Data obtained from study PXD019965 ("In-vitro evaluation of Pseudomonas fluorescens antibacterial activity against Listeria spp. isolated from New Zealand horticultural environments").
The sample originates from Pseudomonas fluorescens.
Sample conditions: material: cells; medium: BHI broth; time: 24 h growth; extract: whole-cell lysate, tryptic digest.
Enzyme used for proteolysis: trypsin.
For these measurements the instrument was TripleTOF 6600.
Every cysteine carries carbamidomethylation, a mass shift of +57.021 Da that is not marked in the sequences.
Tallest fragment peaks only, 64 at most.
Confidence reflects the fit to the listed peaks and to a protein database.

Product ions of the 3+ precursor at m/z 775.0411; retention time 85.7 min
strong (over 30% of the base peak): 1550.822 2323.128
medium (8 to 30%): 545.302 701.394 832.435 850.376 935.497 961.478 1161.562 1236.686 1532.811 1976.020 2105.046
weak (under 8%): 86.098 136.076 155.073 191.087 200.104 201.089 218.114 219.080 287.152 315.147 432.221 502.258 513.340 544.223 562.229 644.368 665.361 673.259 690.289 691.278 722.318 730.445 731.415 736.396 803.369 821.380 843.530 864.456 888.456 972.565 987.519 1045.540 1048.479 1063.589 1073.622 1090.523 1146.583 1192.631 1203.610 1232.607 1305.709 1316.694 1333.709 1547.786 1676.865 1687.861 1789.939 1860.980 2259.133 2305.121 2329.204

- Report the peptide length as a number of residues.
  Length: 20 residues.

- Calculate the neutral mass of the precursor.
  (m/z − 1.00728) × 3 = 2322.101 Da.

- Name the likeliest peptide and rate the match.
  #1 M(ox)AEDALNEQLEKAQAYIVDR (near certain, 99%)

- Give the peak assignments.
  immonium L/I: 86.098
immonium Y: 136.076
a2: 191.087
b2: 219.080
y5: 665.361
y6: 736.396
b15-NH3^2: 821.380
y7: 864.456
y8: 935.497
y9: 1063.589
y10: 1192.631
y11: 1305.709
y14: 1676.865
y15: 1789.939
y16: 1860.980
y17: 1976.020
y18: 2105.046
p: 2323.128
Looks chimeric with: M(ox)PSAVGYQPTLAEEMGVLQER, charge 3, m/z 774.71; its peaks: y3 432.221, y4 545.302, y5 644.368, y6 701.394, b7 722.318, y7 832.435, b8 850.376, y8 961.478, b10 1048.479, y9 1090.523, b11 1161.562